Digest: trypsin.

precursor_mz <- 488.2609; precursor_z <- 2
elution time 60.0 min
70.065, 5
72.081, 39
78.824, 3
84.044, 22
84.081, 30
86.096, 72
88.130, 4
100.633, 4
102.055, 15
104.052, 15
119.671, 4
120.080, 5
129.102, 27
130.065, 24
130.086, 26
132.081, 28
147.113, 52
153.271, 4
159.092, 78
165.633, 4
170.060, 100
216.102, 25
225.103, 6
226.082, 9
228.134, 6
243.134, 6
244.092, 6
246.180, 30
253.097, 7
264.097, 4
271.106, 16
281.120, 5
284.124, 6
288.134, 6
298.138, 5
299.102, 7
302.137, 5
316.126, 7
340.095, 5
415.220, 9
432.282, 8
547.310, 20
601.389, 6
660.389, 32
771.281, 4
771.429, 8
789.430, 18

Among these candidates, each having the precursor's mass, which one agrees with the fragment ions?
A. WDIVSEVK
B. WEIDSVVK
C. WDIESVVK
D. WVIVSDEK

WEIDSVVK, labeled B. Matches (b and y ions) = 3 for A, 7 for B, 4 for C and 2 for D.

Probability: 0.99
Marked peaks:
ion	m/z
Imm-V	72.081
Imm-E-H2O	84.044
Imm-K-NH3	84.081
Imm-L/I	86.096
Imm-E	102.055
y1-H2O	129.102
y1-NH3	130.086
y1	147.113
Imm-W	159.092
EI internal	243.134
y2	246.180
a2	288.134
b2	316.126
y4	432.282
y5	547.310
y6	660.389
y7-H2O	771.429
y7	789.430